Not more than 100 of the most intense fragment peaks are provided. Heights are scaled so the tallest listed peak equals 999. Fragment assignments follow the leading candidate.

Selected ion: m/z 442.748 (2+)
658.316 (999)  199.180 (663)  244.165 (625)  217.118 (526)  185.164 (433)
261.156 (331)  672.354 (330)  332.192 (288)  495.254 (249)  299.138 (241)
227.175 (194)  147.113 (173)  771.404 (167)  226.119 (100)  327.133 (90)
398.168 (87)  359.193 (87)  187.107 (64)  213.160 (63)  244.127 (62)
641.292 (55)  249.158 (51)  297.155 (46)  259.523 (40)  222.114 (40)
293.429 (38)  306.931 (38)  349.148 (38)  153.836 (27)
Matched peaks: {"y1": 147.113, "a2": 199.180, "b2": 227.175, "y2-NH3": 244.127, "y2": 261.156, "int YY-CO": 299.138, "int YY": 327.133, "y3": 332.192, "int YAN": 349.148, "int YYA": 398.168, "y4": 495.254, "y5-NH3": 641.292, "y5": 658.316, "y6": 771.404}
Suggested sequence: LLYYANK 0.99
PTMs: none
Formula: C43H65N9O11
Backbone bonds with an ion: 6 of 6
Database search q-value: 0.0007
Protein match: Albumin (ALB, P02769)
Location: 177-183
Protein's organism: Bos taurus
Observed mass: 883.481 Da

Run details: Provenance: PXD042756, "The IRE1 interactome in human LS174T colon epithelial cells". Sample origin: Homo sapiens. Proteolysis: trypsin. Recorded on Q Exactive. Fragment m/z values are singly charged equivalents where a charge could be assigned, and as recorded otherwise.